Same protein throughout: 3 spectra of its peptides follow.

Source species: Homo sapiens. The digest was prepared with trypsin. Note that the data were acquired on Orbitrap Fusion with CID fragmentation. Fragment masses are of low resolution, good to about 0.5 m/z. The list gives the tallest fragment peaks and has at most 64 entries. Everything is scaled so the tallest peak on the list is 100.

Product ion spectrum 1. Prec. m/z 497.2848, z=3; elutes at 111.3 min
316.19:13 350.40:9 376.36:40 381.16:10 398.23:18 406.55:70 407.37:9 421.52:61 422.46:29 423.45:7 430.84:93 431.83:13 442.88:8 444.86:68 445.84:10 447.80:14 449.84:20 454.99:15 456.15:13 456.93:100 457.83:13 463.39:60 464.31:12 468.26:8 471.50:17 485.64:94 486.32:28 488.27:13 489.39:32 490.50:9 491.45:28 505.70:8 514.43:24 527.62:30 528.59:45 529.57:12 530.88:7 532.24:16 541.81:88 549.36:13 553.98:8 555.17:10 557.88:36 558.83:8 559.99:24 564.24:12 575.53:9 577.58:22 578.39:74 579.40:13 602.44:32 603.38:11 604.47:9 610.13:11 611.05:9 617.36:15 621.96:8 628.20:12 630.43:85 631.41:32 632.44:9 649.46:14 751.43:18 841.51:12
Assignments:
376.36  y1
463.39  y2
578.39  y3
649.46  y4
430.84  y6^2
630.43  b3
841.51  b5
421.52  b5^2
456.93  b6^2
514.43  b7^2
557.88  b8^2
602.44  a3
491.45  p-H2O^3
464.31  y2 13C
579.40  y3 13C
631.41  b3 13C
Best match: [+229.1629]-LTWPNADSK[+229.1629]
Assignment confidence: firm, 99%

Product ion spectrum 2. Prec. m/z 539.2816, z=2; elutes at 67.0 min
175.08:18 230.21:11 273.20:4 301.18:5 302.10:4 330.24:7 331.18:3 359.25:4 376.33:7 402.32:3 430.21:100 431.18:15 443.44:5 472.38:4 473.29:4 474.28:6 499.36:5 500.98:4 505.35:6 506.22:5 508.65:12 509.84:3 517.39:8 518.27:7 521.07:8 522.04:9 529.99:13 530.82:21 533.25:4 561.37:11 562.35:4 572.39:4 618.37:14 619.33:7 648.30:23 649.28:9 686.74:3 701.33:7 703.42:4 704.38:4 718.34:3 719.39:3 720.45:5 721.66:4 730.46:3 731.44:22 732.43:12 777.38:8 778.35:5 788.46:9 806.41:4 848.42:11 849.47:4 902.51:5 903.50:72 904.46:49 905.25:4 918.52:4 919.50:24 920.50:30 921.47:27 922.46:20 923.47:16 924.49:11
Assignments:
175.08  y1
517.39  y5
648.30  y6
777.38  y7
301.18  b1
430.21  b2
561.37  b3
618.37  b4
731.44  b5
788.46  b6
903.50  b7
330.24  y3-NH3
499.36  y5-H2O
402.32  a2
533.25  a3
703.42  a5
431.18  b2 13C
562.35  b3 13C
619.33  b4 13C
649.28  y6 13C
732.43  b5 13C
778.35  y7 13C
904.46  b7 13C
Best match: [+229.1629]-AEMGLGDR
Assignment confidence: firm, 99%

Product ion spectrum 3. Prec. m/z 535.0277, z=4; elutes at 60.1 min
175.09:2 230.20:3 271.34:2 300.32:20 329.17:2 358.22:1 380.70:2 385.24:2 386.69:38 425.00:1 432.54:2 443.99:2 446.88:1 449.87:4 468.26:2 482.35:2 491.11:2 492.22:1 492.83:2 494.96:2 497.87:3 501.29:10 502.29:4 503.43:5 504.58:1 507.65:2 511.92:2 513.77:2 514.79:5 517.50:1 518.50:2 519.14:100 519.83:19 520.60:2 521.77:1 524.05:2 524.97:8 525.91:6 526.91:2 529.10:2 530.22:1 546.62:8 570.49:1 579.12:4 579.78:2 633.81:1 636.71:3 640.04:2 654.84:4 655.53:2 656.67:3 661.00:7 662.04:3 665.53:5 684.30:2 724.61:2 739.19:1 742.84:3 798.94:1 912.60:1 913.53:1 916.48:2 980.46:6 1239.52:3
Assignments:
449.87  y5^2
386.69  y8^3
665.53  y10^2
546.62  y12^3
501.29  b3
980.46  b7
1239.52  b10
502.29  b3 13C
Best match: [+229.1629]-VGDC[+57.0215]M[+15.9949]GDSGDK[+229.1629]PLRR
Assignment confidence: firm, 99%

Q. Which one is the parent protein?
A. Sodium-dependent phosphate transporter 1 (SLC20A1, Q8WUM9).

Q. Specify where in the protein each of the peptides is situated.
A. VGDCMGDSGDKPLRR (400-414), LTWPNADSK (448-456), AEMGLGDR (486-493).

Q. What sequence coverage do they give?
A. Residue count: 32 covered of 679 total (5%).